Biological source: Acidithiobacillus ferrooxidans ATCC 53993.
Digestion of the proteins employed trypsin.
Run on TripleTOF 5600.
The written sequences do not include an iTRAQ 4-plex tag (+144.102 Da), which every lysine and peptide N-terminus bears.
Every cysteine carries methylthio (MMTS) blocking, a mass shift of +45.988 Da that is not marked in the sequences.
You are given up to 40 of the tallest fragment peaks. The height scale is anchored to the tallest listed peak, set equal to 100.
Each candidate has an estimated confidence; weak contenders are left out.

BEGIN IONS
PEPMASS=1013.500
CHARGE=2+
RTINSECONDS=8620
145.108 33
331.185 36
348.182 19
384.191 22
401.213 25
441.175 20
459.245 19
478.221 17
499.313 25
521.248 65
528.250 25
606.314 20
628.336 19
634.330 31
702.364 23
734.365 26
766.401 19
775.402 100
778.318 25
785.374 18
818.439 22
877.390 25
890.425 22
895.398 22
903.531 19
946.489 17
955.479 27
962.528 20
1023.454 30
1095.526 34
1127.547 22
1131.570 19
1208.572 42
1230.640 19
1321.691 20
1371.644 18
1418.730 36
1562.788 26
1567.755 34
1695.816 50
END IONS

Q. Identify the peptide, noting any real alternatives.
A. WQCSTVQLDFNLPER
Probability correct: 0.90

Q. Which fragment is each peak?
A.
- 145.108: cleaved tag
- 331.185: b1
- 384.191: y3-NH3
- 401.213: y3
- 459.245: b2
- 628.336: y5
- 775.402: y6
- 778.318: b5-H2O
- 877.390: b6-H2O
- 890.425: y7
- 895.398: b6
- 1023.454: b7
- 1131.570: y9
- 1230.640: y10
- 1418.730: y12
- 1567.755: y13
- 1695.816: y14